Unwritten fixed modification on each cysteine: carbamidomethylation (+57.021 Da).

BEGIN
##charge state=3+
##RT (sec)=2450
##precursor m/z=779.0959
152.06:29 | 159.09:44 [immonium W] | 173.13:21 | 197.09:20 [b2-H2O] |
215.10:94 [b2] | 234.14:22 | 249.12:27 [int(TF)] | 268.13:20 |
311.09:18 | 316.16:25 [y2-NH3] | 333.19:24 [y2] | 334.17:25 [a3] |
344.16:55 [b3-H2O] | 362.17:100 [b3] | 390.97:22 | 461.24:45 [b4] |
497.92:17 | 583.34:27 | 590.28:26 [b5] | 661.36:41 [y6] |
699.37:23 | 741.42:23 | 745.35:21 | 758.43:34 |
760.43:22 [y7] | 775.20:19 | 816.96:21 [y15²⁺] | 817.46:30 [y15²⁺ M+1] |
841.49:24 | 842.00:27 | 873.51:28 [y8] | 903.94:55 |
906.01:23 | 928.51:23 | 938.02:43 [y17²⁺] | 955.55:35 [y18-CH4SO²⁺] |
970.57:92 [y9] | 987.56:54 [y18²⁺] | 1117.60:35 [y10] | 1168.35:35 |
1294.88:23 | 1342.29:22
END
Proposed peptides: {"[Acetyl]-ATFVELSTKAKM[Oxidation]PIVGLGTWK": 0.99}
Modified residues: acetylation on the N-terminus and oxidation on M12 | Elemental formula: C108H175N25O30S | Theoretical neutral mass: 2334.2657 Da | Intensity explained: 63% | Cleavages seen: 11 of 20 | Residues the ladder does not order: A1-T2, S7-K11, G16-T19, W20-K21

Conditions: Digestion was done with trypsin. Ion dissociation was performed by HCD.